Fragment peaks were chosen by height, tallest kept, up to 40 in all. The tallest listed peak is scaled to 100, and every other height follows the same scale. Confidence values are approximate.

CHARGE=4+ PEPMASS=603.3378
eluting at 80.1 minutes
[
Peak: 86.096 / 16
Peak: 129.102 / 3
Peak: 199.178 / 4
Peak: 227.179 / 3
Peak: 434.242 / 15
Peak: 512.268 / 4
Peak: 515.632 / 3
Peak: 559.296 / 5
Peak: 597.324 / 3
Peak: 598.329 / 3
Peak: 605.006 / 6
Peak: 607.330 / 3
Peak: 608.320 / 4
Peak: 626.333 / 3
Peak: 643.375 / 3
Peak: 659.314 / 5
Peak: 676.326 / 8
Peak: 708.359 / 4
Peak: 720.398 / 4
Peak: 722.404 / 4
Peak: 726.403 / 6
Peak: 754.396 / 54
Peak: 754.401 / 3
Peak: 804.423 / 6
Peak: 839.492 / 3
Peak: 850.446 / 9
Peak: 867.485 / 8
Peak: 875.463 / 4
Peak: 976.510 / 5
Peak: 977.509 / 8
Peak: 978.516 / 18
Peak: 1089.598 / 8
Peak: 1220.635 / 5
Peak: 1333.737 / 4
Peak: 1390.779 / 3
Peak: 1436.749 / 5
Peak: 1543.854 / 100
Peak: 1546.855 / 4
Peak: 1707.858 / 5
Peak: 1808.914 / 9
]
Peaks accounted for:
m/z 676.33: y6
m/z 804.42: y7 +K
m/z 875.46: y8 +A
m/z 976.51: y9 +T
m/z 1089.60: y10 +L
m/z 1220.64: y11 +M
m/z 1333.74: y12 +I
m/z 1543.85: y14 +PI
m/z 626.33: b6
m/z 754.40: b7 +Q
m/z 867.49: b8 +I
m/z 434.24: b8^2+
m/z 608.32: b6-H2O
m/z 850.45: b8-NH3
m/z 726.40: a7
m/z 839.49: a8
m/z 86.10: immonium L/I
Plausible peptides:
1) LRGANNQIPIIMLTAKGDELSR | high
Molecular formula: C103H180N32O32S
Mass error: +2.4 ppm
Share of listed intensity explained: 70%
Backbone bonds with an ion: 10 of 21
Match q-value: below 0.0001
Measured neutral mass: 2409.322 Da

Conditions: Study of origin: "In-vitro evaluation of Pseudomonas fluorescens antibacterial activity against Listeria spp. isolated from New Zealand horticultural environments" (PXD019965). The sample comes from Pseudomonas fluorescens. Recorded for this sample: material: cells; medium: BHI broth; time: 24 h growth; extract: whole-cell lysate, tryptic digest. Digestion protease: trypsin. Mass spectrometer used: TripleTOF 6600.